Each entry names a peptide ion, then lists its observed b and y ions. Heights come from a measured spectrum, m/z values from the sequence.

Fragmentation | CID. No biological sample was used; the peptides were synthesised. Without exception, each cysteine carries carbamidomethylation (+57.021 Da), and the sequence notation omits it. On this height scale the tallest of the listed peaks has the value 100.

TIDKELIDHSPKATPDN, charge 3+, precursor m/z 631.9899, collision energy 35
215.1390	5	b2
229.6341	2	b4(2+)
248.0877	1	y2
330.1660	3	b3
345.1405	16	y3
446.1881	3	y4
458.2609	3	b4
464.7529	2	b8(2+)
483.7356	10	y9(2+)
517.2253	4	y5
533.2824	15	b9(2+)
541.2491	4	y10(2+)
576.7984	28	b10(2+)
587.3035	4	b5
597.7911	4	y11(2+)
625.3248	2	b11(2+)
645.3203	4	y6
654.3331	5	y12(2+)
689.3723	3	b12(2+)
700.3876	6	b6
718.8544	8	y13(2+)
724.8908	14	b13(2+)
742.3730	30	y7
775.4147	57	b14(2+)
782.9019	7	y14(2+)
813.4716	9	b7
823.9410	8	b15(2+)
829.4050	14	y8
840.4154	59	y15(2+)
881.4545	100	b16(2+)
896.9574	1	y16(2+)
928.4986	17	b8
966.4639	3	y9
1065.5575	2	b9
1152.5895	1	b10

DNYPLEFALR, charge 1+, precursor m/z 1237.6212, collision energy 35
506.3085	8	y4
845.4880	5	y7
950.4254	2	b8
1008.5513	5	y8
1122.5942	100	y9

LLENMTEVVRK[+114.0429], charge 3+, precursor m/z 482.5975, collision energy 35
227.1754	14	b2
258.6663	1	y3(2+)
261.1557	5	y1
308.2005	5	y4(2+)
356.2180	2	b3
372.7218	1	y5(2+)
417.2568	8	y2
423.2456	6	y6(2+)
470.2609	1	b4
488.7658	2	y7(2+)
516.3253	13	y3
545.7873	6	y8(2+)
593.3184	2	b10(2+)
601.3014	36	b5
610.3086	100	y9(2+)
615.3937	9	y4
666.8506	33	y10(2+)
744.4363	5	y5
831.3917	4	b7
845.4839	2	y6
930.4601	1	b8

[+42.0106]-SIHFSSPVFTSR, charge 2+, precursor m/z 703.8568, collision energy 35
262.1510	1	y2
353.6978	1	y6(2+)
363.1987	4	y3
380.1928	49	b3
440.7298	1	y8(2+)
510.2671	7	y4
514.2640	1	y9(2+)
527.2612	32	b4
573.2849	9	b10(2+)
582.7935	73	y10(2+)
609.3355	3	y5
614.2933	13	b5
616.8010	1	b11(2+)
639.3355	11	y11(2+)
706.3882	1	y6
793.4203	29	y7
798.3781	1	b7
880.4523	100	y8
897.4465	4	b8
1027.5208	80	y9
1044.5149	3	b9
1145.5626	1	b10
1164.5796	5	y10
1232.5946	1	b11